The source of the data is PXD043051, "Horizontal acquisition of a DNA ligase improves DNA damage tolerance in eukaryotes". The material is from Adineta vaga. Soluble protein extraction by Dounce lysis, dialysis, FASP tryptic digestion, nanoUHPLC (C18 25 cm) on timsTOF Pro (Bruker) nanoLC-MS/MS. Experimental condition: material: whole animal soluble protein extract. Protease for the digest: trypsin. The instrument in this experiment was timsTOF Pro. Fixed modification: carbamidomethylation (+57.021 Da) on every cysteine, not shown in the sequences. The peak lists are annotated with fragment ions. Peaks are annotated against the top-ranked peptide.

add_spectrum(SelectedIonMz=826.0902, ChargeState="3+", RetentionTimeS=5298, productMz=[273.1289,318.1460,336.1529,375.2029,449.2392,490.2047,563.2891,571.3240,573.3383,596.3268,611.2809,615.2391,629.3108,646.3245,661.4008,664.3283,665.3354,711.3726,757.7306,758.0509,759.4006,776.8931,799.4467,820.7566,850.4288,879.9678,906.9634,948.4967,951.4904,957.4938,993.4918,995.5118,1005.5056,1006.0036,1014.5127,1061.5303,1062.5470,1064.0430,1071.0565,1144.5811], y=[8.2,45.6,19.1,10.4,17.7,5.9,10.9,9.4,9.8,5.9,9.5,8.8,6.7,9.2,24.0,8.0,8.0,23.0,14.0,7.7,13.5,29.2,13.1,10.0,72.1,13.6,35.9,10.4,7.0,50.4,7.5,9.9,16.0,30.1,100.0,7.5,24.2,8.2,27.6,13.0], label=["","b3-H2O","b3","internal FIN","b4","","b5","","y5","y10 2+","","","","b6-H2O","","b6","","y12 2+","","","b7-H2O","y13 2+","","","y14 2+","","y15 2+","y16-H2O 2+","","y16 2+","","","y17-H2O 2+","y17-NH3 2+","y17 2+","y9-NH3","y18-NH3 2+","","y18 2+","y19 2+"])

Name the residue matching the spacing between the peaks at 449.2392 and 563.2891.
The residue mass of asparagine (N) is 114.0429, which matches the gap of 114.0499.

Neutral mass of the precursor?
(m/z − 1.00728) × 3 = 2475.249 Da.

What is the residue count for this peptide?
Peptide length = 21 residues.

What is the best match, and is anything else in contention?
#1 STFINTLFMTELYADRPISTR | very strong, 99%

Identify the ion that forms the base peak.
Identity of m/z 1014.5127: y17 2+ - the last 17 residues (NTLFMTELYADRPISTR), charge 2+.

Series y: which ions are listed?
y5, y10, y12, y13, y14, y15, y16, y17, y18 and y19.